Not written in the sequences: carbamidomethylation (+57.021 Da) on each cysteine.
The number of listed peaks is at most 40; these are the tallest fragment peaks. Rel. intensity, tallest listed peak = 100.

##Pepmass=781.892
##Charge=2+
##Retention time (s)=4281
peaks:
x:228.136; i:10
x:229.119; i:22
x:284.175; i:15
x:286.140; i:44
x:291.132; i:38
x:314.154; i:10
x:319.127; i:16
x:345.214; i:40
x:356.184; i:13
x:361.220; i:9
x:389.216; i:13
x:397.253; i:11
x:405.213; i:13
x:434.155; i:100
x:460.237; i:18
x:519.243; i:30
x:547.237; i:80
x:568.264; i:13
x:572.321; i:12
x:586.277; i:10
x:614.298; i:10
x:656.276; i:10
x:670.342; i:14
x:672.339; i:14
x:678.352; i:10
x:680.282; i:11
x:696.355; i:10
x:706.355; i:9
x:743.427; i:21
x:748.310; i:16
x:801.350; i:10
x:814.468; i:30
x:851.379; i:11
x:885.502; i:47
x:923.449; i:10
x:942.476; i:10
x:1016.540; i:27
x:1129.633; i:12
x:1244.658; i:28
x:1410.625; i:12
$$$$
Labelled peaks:
229.119: int. DL
291.132: a2
319.127: b2
345.214: y3
434.155: b3
460.237: y4
519.243: a4
547.237: b4
678.352: y13-H2O++
743.427: y7
814.468: y8
885.502: y9
1016.540: y10
1129.633: y11
1244.658: y12
Shortlist:
1. [+26.0157]-YEDLMAAGIIDPTK, probability 0.90
Modifications: an acetaldehyde adduct on the N-terminus; Intensity explained: 62%; Backbone bonds with an ion: 8 of 13; Neutral mass: 1561.769 Da

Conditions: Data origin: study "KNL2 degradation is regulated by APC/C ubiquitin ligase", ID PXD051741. Sample organism: Arabidopsis thaliana. Digested with trypsin. Instrument for these spectra: maXis.